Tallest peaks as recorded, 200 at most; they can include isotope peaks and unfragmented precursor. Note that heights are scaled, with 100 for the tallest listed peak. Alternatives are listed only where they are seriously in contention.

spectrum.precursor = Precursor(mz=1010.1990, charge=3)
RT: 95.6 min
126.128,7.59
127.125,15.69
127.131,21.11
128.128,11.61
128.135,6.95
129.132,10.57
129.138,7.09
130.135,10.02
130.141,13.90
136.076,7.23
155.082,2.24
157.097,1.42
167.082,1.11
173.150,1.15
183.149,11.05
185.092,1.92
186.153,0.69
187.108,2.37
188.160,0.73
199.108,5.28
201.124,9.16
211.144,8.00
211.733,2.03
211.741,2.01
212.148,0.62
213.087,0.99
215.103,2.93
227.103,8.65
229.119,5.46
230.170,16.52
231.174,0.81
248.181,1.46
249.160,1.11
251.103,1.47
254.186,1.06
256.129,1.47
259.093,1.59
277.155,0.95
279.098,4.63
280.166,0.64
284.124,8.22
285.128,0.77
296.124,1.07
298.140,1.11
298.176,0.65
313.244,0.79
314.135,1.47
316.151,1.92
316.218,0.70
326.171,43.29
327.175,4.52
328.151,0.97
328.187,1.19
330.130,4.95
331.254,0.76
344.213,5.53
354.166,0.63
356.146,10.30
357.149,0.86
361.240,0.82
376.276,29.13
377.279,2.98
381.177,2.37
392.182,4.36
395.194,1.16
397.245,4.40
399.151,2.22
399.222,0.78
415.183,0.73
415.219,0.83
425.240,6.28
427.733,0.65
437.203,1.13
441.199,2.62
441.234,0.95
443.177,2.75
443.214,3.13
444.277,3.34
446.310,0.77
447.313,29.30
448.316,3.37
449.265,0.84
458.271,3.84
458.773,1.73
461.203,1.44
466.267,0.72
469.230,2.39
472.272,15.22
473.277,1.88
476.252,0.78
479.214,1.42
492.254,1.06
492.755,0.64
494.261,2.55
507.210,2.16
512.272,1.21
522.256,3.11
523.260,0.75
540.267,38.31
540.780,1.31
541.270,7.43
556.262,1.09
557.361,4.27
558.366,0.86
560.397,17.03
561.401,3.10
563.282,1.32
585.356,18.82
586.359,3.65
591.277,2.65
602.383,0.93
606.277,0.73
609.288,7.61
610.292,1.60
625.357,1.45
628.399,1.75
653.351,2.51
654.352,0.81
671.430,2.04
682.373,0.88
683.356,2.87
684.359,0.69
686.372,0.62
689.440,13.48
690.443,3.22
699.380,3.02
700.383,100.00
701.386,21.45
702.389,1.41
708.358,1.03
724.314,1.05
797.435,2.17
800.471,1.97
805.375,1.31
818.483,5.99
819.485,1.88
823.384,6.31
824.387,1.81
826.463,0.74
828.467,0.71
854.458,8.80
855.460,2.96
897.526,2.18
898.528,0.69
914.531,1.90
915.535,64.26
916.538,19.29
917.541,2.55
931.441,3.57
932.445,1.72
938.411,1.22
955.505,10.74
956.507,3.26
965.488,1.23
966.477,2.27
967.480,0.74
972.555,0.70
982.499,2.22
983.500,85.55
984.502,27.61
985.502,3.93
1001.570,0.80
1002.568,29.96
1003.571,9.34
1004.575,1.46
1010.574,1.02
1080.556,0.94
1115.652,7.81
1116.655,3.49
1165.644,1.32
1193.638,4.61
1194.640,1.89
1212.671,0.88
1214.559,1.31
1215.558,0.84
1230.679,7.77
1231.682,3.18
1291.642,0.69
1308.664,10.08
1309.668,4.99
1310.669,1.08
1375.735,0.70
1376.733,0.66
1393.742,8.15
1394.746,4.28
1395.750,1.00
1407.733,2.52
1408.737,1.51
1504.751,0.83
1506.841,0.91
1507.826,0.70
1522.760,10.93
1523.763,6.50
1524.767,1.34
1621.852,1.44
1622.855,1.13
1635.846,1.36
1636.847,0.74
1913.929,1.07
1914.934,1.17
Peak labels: 126.128 [reporter ion], 127.125 [reporter ion], 127.131 [reporter ion], 128.128 [reporter ion], 128.135 [reporter ion], 129.132 [reporter ion], 129.138 [reporter ion], 130.135 [reporter ion], 130.141 [reporter ion], 136.076 [imm. Y], 155.082 [int(PG)], 157.097 [int(SP-CO)], 167.082 [int(SP-H2O)], 183.149 [int(PL-CO)], 185.092 [int(SP)], 187.108 [int(DV-CO)], 199.108 [int(EP-CO)], 201.124 [int(LS)], 211.144 [int(PL)], 212.148 [int(PL) iso1], 213.087 [int(DP)], 215.103 [int(DV)], 227.103 [int(EP)], 229.119 [int(ID)], 230.170 [whole tag], 231.174 [whole tag iso1], 249.160 [int(IY-CO)], 251.103 [int(YD-CO)], 259.093 [int(EE)], 277.155 [int(IY)], 279.098 [int(YD)], 280.166 [int(LSP-H2O)], 284.124 [int(PGE)], 285.128 [int(PGE) iso1], 296.124 [int(SPE-H2O)], 298.140 [int(DLS-H2O)], 298.176 [int(LSP)], 314.135 [int(SPE)], 316.151 [int(DLS)], 316.218 [a1], 326.171 [int(IDP)], 327.175 [int(IDP) iso1], 328.187 [int(LDV)], 330.130 [int(DVD)], 344.213 [b1], 356.146 [int(PEE)], 357.149 [int(PEE) iso1], 376.276 [y1], 377.279 [y1 iso1], 381.177 [int(PGEP)], 392.182 [int(DIY)], 399.151 [int(DPGE)], 425.240 [int(PLDV)], 443.177 [int(SPEE)], 443.214 [int(LDVD)], 444.277 [a2], 447.313 [y2], 448.316 [y2 iso1], 449.265 [y6-H2O^2], 458.271 [y6^2], 458.773 [y6^2 iso1], 469.230 [int(PEEL)], 472.272 [b2], 473.277 [b2 iso1], 479.214 [int(YDLS)], 494.261 [int(PGEPL)], 507.210 [int(DIYD)], 540.267 [int(PLDVD)], 541.270 [int(PLDVD) iso1], 557.361 [a3], 558.366 [a3 iso1], 560.397 [y3], 561.401 [y3 iso1], 585.356 [b3], 586.359 [b3 iso1], 609.288 [int(PGEPLD)], 610.292 [int(PGEPLD) iso1], 653.351 [int(PLDVDI)], 654.352 [int(PLDVDI) iso1], 671.430 [y4-H2O], 682.373 [b4-H2O], 683.356 [b4-NH3], 684.359 [b4-NH3 iso1], 689.440 [y4], 690.443 [y4 iso1], 700.383 [b4], 701.386 [b4 iso1], 702.389 [b4 iso2], 797.435 [b5], 800.471 [y5-H2O], 818.483 [y5], 819.485 [y5 iso1], 826.463 [a6], 854.458 [b6], 855.460 [b6 iso1], 897.526 [y6-H2O], 898.528 [y6-H2O iso1], 915.535 [y6], 916.538 [y6 iso1], 917.541 [y6 iso2], 955.505 [a7], 956.507 [a7 iso1], 965.488 [b7-H2O], 966.477 [b7-NH3], 967.480 [b7-NH3 iso1], 983.500 [b7], 984.502 [b7 iso1], 985.502 [b7 iso2], 1002.568 [y7], 1003.571 [y7 iso1], 1004.575 [y7 iso2], 1080.556 [b8], 1115.652 [y8], 1116.655 [y8 iso1], 1165.644 [a9], 1193.638 [b9], 1194.640 [b9 iso1], 1212.671 [y9-H2O], 1230.679 [y9], 1231.682 [y9 iso1], 1291.642 [b10-NH3], 1308.664 [b10], 1309.668 [b10 iso1], 1310.669 [b10 iso2], 1375.735 [y10-H2O], 1376.733 [y10-H2O iso1], 1393.742 [y10], 1394.746 [y10 iso1], 1395.750 [y10 iso2], 1407.733 [b11], 1408.737 [b11 iso1], 1504.751 [b12-H2O], 1522.760 [b12], 1523.763 [b12 iso1], 1524.767 [b12 iso2], 1621.852 [y12], 1622.855 [y12 iso1], 1635.846 [b13], 1636.847 [b13 iso1], 1913.929 [b15], 1914.934 [b15 iso1]
Candidate peptides:
* (tmt)-NQIDPGEPLDVDIYDLSPEELAK(tmt) - 99%
Mods: a TMT 6/10/11-plex tag on the N-terminus and a TMT 6/10/11-plex tag on K23
Chemical formula: C129[13C]8H216N28[15N]2O46
Theoretical neutral mass: 3027.5694 Da
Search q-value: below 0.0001
Taxon: Synechococcus elongatus
Measured neutral mass: 3027.575 Da
Residues whose order the peaks leave open: none

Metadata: This one is from Synechococcus elongatus PCC 7942 = FACHB-805. Acetone precipitation, TFE-assisted reduction/alkylation, trypsin/LysC digestion, C18 StageTip cleanup, TMT labelling and pooling; nanoLC C18 125-min gradient on Q Exactive HF-X, top-15 HCD DDA. Conditions of this sample: strain: PCC 7942; method: TMT labelling, nanoLC-MS/MS Q Exactive HF-X, HCD DDA; mixed conditions: uninduced, 2 h induced, 4 h induced degron system (3 replicates each). The peptides result from digestion with trypsin.